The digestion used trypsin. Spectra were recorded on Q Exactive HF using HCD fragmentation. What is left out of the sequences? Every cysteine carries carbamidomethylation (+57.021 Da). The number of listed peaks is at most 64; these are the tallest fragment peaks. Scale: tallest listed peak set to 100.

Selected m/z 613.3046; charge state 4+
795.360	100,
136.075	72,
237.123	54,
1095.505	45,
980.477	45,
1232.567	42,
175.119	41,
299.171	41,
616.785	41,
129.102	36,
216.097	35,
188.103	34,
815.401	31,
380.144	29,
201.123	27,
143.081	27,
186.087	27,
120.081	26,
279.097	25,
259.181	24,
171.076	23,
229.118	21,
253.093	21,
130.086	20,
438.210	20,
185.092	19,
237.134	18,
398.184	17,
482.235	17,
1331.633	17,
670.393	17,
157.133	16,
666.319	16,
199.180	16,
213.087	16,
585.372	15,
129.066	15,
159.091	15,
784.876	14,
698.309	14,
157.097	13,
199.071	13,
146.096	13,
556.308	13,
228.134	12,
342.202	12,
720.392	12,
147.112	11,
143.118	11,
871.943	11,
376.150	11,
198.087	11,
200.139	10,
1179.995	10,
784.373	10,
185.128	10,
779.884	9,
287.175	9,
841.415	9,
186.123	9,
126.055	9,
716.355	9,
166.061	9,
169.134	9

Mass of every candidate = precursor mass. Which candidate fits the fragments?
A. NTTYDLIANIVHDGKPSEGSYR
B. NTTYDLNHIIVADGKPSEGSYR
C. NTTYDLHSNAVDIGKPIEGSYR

Choose A, NTTYDLIANIVHDGKPSEGSYR. Matched b and y fragment ions: 15 for A, 9 for B and 5 for C.

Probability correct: 0.99
Interpreted peaks: imm. Y at 136.075 | int PS-CO at 157.097 | int IA-CO at 157.133 | y1 at 175.119 | int PS at 185.092 | int IA at 185.128 | int AN at 186.087 | int GK at 186.123 | a2 at 188.103 | b2-H2O at 198.087 | b2-NH3 at 199.071 | int NI-CO at 200.139 | int DL-CO at 201.123 | b2 at 216.097 | int NI at 228.134 | int DL at 229.118 | int VH at 237.134 | int HD at 253.093 | int YD at 279.097 | int IAN at 299.171 | int DLI at 342.202 | int TYD at 380.144 | y7 2+ at 398.184 | int HDGK at 438.210 | y4 at 482.235 | y11 2+ at 616.785 | y12 2+ at 666.319 | y6 at 698.309 | y14 2+ at 779.884 | y7 at 795.360 | y15 2+ at 815.401 | y16 2+ at 871.943 | y9 at 980.477 | y10 at 1095.505 | y11 at 1232.567 | y12 at 1331.633